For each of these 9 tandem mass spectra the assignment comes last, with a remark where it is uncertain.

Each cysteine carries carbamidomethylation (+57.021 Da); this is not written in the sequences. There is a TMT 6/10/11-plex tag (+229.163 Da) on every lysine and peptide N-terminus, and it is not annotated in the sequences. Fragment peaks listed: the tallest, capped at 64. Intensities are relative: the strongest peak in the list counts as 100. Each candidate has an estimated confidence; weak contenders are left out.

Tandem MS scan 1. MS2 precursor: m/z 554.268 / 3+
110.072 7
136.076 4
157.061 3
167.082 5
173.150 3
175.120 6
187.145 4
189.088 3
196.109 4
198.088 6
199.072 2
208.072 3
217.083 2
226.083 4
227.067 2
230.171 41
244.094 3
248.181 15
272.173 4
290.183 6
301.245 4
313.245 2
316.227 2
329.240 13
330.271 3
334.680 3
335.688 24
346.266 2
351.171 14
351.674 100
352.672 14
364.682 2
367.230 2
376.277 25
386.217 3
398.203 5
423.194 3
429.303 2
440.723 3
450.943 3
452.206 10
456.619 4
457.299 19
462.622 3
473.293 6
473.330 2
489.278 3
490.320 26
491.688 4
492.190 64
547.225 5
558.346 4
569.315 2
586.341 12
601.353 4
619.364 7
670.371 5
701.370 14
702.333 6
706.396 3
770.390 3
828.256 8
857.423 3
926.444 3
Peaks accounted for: intact tag 230.171, a1 301.245, b1 329.240, y1 376.277, a2 429.303, b2 457.299, y2-17 473.293, y2 490.320, a3 558.346, b3-17 569.315, b3 586.341, y3-18 601.353, y3 619.364, b4 701.370, y4 706.396, b5-98 770.390, b6-98 857.423
Interpretation: VQEDS[+79.9663]SSENK (65%); or VQEDSS[+79.9663]SENK (30%)
Too few site-determining ions to place the modification firmly.
Protein's organism: Mus musculus

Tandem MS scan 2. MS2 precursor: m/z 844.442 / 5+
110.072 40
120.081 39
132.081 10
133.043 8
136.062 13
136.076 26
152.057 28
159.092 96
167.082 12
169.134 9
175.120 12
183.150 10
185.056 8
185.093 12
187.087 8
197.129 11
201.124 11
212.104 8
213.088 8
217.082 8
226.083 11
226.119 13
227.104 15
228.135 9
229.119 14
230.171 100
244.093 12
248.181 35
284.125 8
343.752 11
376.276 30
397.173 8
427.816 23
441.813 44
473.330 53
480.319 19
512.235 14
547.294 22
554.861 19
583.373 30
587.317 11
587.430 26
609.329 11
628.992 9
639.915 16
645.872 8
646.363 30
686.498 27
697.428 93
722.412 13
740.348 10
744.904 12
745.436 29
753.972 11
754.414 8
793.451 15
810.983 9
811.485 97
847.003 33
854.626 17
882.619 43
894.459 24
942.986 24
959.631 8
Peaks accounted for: -
Interpretation: unknown

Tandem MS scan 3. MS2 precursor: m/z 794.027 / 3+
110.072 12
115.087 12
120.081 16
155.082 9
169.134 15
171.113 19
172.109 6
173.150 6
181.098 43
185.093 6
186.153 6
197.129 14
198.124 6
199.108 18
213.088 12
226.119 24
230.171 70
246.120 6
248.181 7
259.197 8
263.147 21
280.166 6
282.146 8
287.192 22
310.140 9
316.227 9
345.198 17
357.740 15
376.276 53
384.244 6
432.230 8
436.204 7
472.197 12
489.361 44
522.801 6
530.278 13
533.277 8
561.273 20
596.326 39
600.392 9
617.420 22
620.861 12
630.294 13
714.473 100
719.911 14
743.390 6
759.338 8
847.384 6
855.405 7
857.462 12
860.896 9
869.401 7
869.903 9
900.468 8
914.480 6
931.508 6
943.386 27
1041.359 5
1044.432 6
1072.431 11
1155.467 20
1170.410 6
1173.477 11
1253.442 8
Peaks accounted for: intact tag 230.171, b1 345.198, y4(2+) 357.740, y1 376.276, b2 432.230, y2 489.361, a3 533.277, b3 561.273, y3-17 600.392, y3 617.420, b4-98 630.294, y4 714.473, b5-98 759.338, b7-98 1041.359, b8-98 1170.410
Interpretation: DSES[+79.9663]ES[+79.9663]DETPTVPQLK (70%); or DSES[+79.9663]ESDET[+79.9663]PTVPQLK (20%)
Too few site-determining ions to place the modification firmly.
Protein's organism: Mus musculus

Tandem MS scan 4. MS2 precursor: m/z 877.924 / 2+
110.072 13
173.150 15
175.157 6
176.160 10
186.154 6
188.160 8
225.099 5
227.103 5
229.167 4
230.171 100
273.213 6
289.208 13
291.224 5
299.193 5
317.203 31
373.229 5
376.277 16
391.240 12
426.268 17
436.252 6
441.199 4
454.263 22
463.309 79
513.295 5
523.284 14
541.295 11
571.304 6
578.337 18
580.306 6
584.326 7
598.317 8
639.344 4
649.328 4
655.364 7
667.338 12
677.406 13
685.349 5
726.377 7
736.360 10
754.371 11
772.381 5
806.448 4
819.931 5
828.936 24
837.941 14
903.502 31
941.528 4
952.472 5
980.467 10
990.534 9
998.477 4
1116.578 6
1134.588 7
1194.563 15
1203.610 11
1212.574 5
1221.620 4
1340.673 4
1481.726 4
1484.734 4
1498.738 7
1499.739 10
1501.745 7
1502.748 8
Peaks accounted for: imm H 110.072, internal HS 225.099, internal PE 227.103, intact tag 230.171, a1 289.208, b1 317.203, y1 376.277, a2 426.268, b2-18 436.252, internal PEVD 441.199, b2 454.263, y2 463.309, a3 513.295, b3-18 523.284, b3 541.295, y3 578.337, b4-18 580.306, b4 598.317, b5-18 667.338, y4 677.406, b5 685.349, b6-98 754.371, y5 806.448, precursor-98(2+) 828.936, y6 903.502, b8-98 980.467, y9-98 1116.578, b10-98 1194.563, y10-98 1203.610, y11-98 1340.673
Interpretation: SHSGSS[+79.9663]PEVDSK (80%); or SHSGS[+79.9663]SPEVDSK (20%)
Too few site-determining ions to place the modification firmly.
Protein's organism: Mus musculus

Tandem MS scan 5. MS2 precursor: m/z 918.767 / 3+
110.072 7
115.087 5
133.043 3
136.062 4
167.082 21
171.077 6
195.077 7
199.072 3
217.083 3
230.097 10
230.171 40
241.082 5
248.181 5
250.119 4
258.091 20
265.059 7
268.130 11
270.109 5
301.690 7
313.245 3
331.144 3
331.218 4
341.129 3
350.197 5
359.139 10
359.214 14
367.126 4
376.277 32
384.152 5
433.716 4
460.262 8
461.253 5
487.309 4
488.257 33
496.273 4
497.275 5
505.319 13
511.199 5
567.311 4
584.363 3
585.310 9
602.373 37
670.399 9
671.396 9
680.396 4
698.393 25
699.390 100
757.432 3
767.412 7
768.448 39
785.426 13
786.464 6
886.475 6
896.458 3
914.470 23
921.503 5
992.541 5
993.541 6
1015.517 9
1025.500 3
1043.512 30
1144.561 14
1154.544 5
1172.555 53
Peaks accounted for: imm C(cam) 133.043, internal SE-18 199.072, internal SE 217.083, internal PC-28 230.097, intact tag 230.171, internal PC 258.091, internal PS[+79.9663] 265.059, y3(2+) 301.690, a1 331.218, internal PCT-18 341.129, internal PCT 359.139, b1 359.214, y1 376.277, y5(2+) 433.716, a2 460.262, y2-18 487.309, b2 488.257, y2 505.319, y3-18 584.363, b3 585.310, y3 602.373, a4 670.399, y4-98 671.396, b4 698.393, a5 757.432, b5-18 767.412, y5-98 768.448, b5 785.426, a6 886.475, b6-18 896.458, b6 914.470, a7 1015.517, b7-18 1025.500, b7 1043.512, a8 1144.561, b8-18 1154.544, b8 1172.555
Interpretation: EEPLSEEEPCTSTAVPS[+79.9663]PEK (98%)
Modifications: phosphorylation on S17; Protein's organism: Mus musculus

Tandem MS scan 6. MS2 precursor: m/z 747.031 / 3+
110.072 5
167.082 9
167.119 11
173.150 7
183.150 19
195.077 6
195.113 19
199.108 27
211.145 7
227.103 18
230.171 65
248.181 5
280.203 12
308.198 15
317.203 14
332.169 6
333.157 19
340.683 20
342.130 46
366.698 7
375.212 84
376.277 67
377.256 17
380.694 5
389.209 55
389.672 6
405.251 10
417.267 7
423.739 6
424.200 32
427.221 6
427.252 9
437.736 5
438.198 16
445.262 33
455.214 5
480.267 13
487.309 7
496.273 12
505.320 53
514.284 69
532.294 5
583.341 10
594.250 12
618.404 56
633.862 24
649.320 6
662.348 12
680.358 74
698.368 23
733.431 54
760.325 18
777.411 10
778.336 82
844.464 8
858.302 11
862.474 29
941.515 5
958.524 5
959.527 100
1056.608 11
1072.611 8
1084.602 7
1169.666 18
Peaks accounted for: internal PP-28 167.119, internal PL-28 183.150, internal PP 195.113, internal PE-28 199.108, internal PL 211.145, internal PE 227.103, intact tag 230.171, internal PPL 308.198, b1 317.203, internal PED 342.130, y1 376.277, internal PPPL 405.251, a2 417.267, b2-18 427.252, b2 445.262, internal LPED 455.214, y6(2+) 480.267, y2-18 487.309, y2 505.320, b3-98 514.284, b3-18 594.250, y3 618.404, y9(2+) 633.862, internal PPLPED 649.320, y4 733.431, b5-98 778.336, y5-18 844.464, b5-18 858.302, y5 862.474, y6-18 941.515, y6 959.527, y7 1072.611, y8 1169.666
Interpretation: SQS[+79.9663]PS[+79.9663]PPPLPEDLEK (99%)
Modifications: phosphorylation on S3 and phosphorylation on S5; Protein's organism: Mus musculus

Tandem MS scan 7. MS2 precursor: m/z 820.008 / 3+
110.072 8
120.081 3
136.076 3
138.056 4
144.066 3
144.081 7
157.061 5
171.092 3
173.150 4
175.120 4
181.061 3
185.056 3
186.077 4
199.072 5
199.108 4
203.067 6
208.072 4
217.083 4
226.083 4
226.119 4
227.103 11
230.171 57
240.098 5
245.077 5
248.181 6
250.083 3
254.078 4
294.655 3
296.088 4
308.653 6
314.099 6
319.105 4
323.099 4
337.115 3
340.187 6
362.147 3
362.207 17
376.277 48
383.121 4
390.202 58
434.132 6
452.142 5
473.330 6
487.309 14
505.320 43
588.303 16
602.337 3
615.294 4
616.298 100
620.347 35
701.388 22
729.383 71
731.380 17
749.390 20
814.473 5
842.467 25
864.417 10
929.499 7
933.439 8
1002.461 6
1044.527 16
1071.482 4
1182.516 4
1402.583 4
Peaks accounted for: internal SD-18 185.056, internal PE-28 199.108, internal SD 203.067, internal DE-28 217.083, internal PE 227.103, intact tag 230.171, internal DE 245.077, internal PEI 340.187, a1 362.207, y1 376.277, b1 390.202, y2-18 487.309, y2 505.320, a3 588.303, y3-18 602.337, b3 616.298, y3 620.347, a4 701.388, b4 729.383, y4-18 731.380, y4 749.390, a5 814.473, b5 842.467, y5 864.417, b6 929.499, y6-98 933.439, b7 1044.527
Interpretation: CPEILSDES[+79.9663]SS[+79.9663]DEDEK (40%); or CPEILSDESS[+79.9663]S[+79.9663]DEDEK (40%); or CPEILSDES[+79.9663]S[+79.9663]SDEDEK (15%)
Too few site-determining ions to place the modification firmly.
Protein's organism: Mus musculus

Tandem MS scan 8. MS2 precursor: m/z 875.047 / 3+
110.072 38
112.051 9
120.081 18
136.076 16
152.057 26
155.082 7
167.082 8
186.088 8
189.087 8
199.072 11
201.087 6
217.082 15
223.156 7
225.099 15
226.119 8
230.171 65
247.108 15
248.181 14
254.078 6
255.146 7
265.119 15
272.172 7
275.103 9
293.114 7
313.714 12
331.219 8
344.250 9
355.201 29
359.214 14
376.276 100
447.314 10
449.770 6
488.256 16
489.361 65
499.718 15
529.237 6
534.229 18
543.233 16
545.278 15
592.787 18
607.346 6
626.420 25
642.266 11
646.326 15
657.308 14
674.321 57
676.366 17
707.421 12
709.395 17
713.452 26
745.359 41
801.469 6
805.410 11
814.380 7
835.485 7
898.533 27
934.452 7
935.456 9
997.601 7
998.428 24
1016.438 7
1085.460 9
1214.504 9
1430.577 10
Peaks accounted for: imm H 110.072, internal GQ 186.088, internal ES-28 189.087, internal ES-18 199.072, internal EA 201.087, internal ES 217.082, internal SH 225.099, intact tag 230.171, y3(2+) 313.714, a1 331.219, b1 359.214, y1 376.276, y6(2+) 449.770, b2 488.256, y2 489.361, b3 545.278, y9(2+) 607.346, y3 626.420, a4 646.326, b4 674.321, y4 713.452, b5 745.359, b6-18 814.380, y6 898.533, y7 997.601, b8-98 1016.438
Interpretation: EEGEASS[+79.9663]DS[+79.9663]ESEVGQSHIK (45%); or EEGEAS[+79.9663]SDS[+79.9663]ESEVGQSHIK (25%); or EEGEASS[+79.9663]DSES[+79.9663]EVGQSHIK (10%); or EEGEASSDS[+79.9663]ES[+79.9663]EVGQSHIK (5%)
Too few site-determining ions to place the modification firmly.
Protein's organism: Mus musculus

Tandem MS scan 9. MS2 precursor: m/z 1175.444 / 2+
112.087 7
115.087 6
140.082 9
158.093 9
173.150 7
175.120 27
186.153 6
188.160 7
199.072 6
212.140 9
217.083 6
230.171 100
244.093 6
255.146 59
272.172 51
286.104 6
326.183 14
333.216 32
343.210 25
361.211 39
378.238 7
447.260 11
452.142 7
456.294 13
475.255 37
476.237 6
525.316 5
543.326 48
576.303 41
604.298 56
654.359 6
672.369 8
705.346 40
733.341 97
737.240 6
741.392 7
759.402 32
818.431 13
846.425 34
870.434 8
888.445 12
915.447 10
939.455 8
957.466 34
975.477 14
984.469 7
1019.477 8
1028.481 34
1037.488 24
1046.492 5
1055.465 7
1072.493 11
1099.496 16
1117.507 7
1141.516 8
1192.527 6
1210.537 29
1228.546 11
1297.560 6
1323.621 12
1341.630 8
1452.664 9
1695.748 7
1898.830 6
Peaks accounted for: imm R-17 112.087, y1-17 158.093, y1 175.120, internal ES-18 199.072, internal ES 217.083, intact tag 230.171, internal NE 244.093, y2-17 255.146, y2 272.172, y3-17 326.183, a1 333.216, y3 343.210, b1 361.211, a2 447.260, y4 456.294, b2 475.255, y5-18 525.316, y5 543.326, a3 576.303, b3 604.298, y6-18 654.359, y6 672.369, a4 705.346, b4 733.341, y7-18 741.392, y7 759.402, a5 818.431, b5 846.425, y8-18 870.434, y8 888.445, b6-98 915.447, y9-98 957.466, y10-98 1072.493
Interpretation: MNEEIS[+79.9663]S[+79.9663]DS[+79.9663]ESESLAPR (95%)
Modifications: phosphorylation on S6, phosphorylation on S7 and phosphorylation on S9; Protein's organism: Mus musculus

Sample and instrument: The analysed material came from Mus musculus. Islet proteins digested, TMT labeled, sequential TiO2 enrichment of phosphopeptides and formerly sialylated N-linked glycopeptides; LC-MS/MS on Orbitrap Fusion Lumos and Q Exactive HF.